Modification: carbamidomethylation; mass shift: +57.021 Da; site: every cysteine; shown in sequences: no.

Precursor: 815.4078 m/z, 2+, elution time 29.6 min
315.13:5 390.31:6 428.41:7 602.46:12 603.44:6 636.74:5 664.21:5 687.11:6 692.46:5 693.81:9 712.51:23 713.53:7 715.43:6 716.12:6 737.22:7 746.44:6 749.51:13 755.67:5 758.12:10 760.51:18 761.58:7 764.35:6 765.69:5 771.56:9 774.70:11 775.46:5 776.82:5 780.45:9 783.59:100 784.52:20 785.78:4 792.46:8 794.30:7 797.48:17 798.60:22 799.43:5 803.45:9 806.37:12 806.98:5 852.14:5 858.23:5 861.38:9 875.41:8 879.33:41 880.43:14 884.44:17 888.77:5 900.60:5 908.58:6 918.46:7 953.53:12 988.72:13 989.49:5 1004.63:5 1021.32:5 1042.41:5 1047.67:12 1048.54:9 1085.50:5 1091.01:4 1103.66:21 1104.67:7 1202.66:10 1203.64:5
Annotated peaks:
m/z 390.31: y3+ +KSR
m/z 602.46: y5+ +PD
m/z 760.51: y7+ +GT
m/z 988.72: y9+ +LD
m/z 1103.66: y10+ +D
m/z 1202.66: y11+ +V
m/z 758.12: y14++ +QAL
m/z 315.13: b3+ +DQA
m/z 428.41: b4+ +L
m/z 806.37: p-H2O++
m/z 603.44: y5+ 13C
m/z 761.58: y7+ 13C
m/z 1104.67: y10+ 13C
m/z 1203.64: y11+ 13C
Hits:
- DQALVDLDGTPDKSR: very high
Modified residues: none | Molecular formula: C67H112N20O27 | Calculated mass: 1628.8006 Da | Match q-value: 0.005 | Neutral mass: 1628.801 Da | Cleavage: one end was not made by the enzyme | Stretches of unproven order: Q2-A3, L7-D8, G9-T10, P11-D12, K13-R15

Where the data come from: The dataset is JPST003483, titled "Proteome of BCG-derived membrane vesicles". Sample origin: Mycobacterium tuberculosis variant bovis BCG. Recorded for this sample: strain: BCG; material: membrane vesicles; extract: SDS-PAGE in-gel tryptic digest. Cleavage enzyme: trypsin. Source instrument: LTQ Orbitrap Velos Pro. Fragment m/z values are accurate only to about 0.5.